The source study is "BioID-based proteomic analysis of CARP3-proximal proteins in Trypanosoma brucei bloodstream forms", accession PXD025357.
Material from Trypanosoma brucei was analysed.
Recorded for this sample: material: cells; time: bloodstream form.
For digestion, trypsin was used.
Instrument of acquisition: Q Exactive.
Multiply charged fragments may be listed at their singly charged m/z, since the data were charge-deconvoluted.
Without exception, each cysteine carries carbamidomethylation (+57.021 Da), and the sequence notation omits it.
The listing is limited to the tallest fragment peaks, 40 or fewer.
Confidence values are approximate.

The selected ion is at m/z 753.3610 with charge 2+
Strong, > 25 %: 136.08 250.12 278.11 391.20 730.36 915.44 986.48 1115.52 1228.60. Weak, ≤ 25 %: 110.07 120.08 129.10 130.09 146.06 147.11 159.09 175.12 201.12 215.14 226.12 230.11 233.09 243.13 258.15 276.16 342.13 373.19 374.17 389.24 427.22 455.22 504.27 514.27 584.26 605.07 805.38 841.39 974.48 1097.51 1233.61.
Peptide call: NYLEAGQPEDIEK - near certain
PTMs: none; Theoretical neutral mass: 1504.7046 Da; Error: +1.9 ppm; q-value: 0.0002; Protein match: WD repeat-containing protein 19 (Tb11.03.0880, Q387M5); Observed mass: 1504.707 Da; Order taken from the database: N1-Y2, G6-Q7, P8-E9
Peak identities: 129.10 is y1-18, 130.09 is y1-17, 136.08 is Imm-Y, 147.11 is y1, 215.14 is int LE-28, 226.12 is int QP, 243.13 is int LE, 250.12 is a2, 258.15 is y2-18, 276.16 is y2, 278.11 is b2, 342.13 is int PED, 373.19 is b3-18, 374.17 is b3-17, 389.24 is y3, 391.20 is b3, 455.22 is int PEDI, 504.27 is y4, 584.26 is int PEDIE, 730.36 is y6, 841.39 is y7-17, 915.44 is y8, 986.48 is y9, 1097.51 is y10-18, 1115.52 is y10, 1228.60 is y11